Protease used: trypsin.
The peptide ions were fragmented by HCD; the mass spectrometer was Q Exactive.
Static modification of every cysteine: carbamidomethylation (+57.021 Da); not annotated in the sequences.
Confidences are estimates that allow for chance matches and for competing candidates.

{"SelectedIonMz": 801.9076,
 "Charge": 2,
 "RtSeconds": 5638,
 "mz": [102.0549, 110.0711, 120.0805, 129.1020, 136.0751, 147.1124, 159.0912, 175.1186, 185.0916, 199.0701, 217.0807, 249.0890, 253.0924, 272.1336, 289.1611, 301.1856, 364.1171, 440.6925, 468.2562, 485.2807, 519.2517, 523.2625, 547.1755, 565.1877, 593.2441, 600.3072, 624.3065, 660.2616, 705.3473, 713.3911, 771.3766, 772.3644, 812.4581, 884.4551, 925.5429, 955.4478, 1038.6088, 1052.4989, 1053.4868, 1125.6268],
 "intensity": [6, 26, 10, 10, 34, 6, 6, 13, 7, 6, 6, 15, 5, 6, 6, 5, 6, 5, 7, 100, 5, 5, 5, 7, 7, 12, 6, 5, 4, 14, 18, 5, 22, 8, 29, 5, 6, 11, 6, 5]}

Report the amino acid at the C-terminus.
R (arginine).

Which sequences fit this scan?
M(+15.99)TDNSIIVLDPVNR - high

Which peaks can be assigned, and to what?
175.1186 y1; 289.1611 y2; 485.2807 y4; 600.3072 y5; 713.3911 y6; 812.4581 y7; 925.5429 y8; 249.0890 b2; 364.1171 b3; 565.1877 b5; 272.1336 y2-NH3; 468.2562 y4-NH3; 185.0916 b2-CH4SO; 547.1755 b5-H2O; 660.2616 b6-H2O; 199.0701 internal TD-H2O; 217.0807 internal TD